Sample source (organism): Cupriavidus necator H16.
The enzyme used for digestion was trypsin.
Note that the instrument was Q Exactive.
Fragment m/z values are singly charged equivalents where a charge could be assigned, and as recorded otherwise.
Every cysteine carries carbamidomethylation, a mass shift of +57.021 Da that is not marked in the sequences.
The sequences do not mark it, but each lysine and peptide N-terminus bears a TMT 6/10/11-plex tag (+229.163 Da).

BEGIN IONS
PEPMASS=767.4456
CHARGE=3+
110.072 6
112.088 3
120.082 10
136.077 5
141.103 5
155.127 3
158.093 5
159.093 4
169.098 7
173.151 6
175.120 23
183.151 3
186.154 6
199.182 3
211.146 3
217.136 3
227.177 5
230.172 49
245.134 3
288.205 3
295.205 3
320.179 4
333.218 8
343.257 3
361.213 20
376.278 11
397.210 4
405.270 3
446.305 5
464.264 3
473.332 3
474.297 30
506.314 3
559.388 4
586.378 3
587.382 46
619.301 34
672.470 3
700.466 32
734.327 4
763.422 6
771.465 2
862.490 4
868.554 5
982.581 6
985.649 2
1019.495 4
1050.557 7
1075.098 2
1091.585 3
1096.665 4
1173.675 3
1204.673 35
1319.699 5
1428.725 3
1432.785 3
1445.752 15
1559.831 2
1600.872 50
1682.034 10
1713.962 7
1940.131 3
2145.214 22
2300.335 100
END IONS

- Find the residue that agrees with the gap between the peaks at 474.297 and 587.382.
  The spacing comes out at 113.085. That corresponds to leucine or isoleucine (L/I), residue mass 113.084.

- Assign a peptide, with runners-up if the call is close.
  MLLIPAIDLKDGQCVR, high

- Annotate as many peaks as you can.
  Imm-R-NH3 at 112.09 | internal PA-CO at 141.10 | y(1)-NH3 at 158.09 | internal PA at 169.10 | y(1) at 175.12 | internal IP-CO at 183.15 | internal LL-CO at 199.18 | internal IP at 211.15 | internal LL at 227.18 | whole tag at 230.17 | a(1) at 333.22 | b(1) at 361.21 | internal PAID at 397.21 | a(2) at 446.31 | b(2) at 474.30 | a(3) at 559.39 | internal DLK at 586.38 | b(3) at 587.38 | y(5) at 619.30 | a(4) at 672.47 | b(4) at 700.47 | y(6) at 734.33 | b(6) at 868.55 | y(7) at 1091.59 | b(8) at 1096.67 | y(8) at 1204.67 | y(9) at 1319.70 | y(10) at 1432.79 | y(12) at 1600.87 | b(11) at 1682.03 | y(13) at 1713.96 | y(15) at 1940.13 | p at 2300.34

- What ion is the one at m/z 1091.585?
  The annotation at m/z 1091.585 is y(7), which stands for the last 7 residues (KDGQCVR), charge 1+.

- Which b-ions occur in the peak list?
  b1, b2, b3, b4, b6, b8 and b11.

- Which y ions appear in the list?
  y1, y5, y6, y7, y8, y9, y10, y12, y13 and y15.